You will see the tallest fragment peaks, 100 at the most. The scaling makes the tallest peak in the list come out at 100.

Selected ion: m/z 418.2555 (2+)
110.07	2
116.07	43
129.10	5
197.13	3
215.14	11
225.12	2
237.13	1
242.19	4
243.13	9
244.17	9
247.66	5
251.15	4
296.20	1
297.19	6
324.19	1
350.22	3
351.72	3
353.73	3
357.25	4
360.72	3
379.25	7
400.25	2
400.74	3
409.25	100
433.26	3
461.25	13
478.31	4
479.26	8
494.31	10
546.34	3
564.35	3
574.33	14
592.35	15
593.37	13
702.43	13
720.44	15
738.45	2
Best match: ELVHIKP - 99%
PTMs: none
Calculated mass: 834.4963 Da
Precursor mass error: +0.1 ppm
Share of listed intensity explained: 94%
Bonds covered: 6 of 6
Precursor neutral mass: 834.496 Da
Labelled peaks: 110.07 -> imm H | 116.07 -> y1 | 215.14 -> a2 | 225.12 -> b2-18 | 237.13 -> int. VH | 242.19 -> int. IK | 243.13 -> b2 | 244.17 -> y2 | 247.66 -> y4^2+ | 251.15 -> int. HI | 297.19 -> y5^2+ | 324.19 -> b3-18 | 350.22 -> int. LVH | 351.72 -> b6-18^2+ | 353.73 -> y6^2+ | 357.25 -> y3 | 360.72 -> b6^2+ | 379.25 -> int. HIK | 409.25 -> precursor-18^2+ | 461.25 -> b4-18 | 478.31 -> int. VHIK | 479.26 -> b4 | 494.31 -> y4 | 564.35 -> a5 | 574.33 -> b5-18 | 592.35 -> b5 | 593.37 -> y5 | 702.43 -> b6-18 | 720.44 -> b6

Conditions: Precursors were fragmented using HCD. No biological sample was used; the peptides were synthesised.